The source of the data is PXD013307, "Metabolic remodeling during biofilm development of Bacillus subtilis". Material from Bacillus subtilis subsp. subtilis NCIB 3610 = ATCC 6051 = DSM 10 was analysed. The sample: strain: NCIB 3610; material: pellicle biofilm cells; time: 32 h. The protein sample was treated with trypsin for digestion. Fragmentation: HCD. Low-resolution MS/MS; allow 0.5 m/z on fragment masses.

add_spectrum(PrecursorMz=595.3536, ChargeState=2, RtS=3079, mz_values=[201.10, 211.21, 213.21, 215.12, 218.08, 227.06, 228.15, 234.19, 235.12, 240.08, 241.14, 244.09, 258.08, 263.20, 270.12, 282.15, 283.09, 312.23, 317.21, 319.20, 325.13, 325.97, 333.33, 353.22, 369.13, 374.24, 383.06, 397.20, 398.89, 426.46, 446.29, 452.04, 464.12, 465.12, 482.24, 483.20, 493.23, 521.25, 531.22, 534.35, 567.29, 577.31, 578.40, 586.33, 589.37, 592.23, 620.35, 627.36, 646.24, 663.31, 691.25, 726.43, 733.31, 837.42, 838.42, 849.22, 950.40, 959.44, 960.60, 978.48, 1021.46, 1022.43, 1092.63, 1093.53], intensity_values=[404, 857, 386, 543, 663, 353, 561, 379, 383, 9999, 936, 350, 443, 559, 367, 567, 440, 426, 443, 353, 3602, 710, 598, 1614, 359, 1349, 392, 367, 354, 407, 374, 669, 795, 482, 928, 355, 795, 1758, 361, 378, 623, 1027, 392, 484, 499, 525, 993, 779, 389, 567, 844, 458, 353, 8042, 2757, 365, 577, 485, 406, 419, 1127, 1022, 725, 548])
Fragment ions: 201.10 y2-NH3 | 218.08 y2 | 240.08 b3 | 317.21 y3 | 325.13 a4 | 353.22 b4 | 446.29 y4-H2O | 464.12 y4 | 627.36 y5 | 726.43 b7 | 837.42 y7 | 838.42 y7 iso1 | 950.40 y8 | 1021.46 y9 | 1092.63 y10 | 1093.53 y10 iso1
Peptide call: PAAIPLYFVAK
Probability: 0.99
Close rivals: none
PTMs: none
Elemental formula: C60H92N12O13
Calculated monoisotopic mass: 1188.6907 Da
Precursor error: +1.7 ppm
Intensity explained: 54%
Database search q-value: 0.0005
Residues the ladder does not order: P5-L6, A10-K11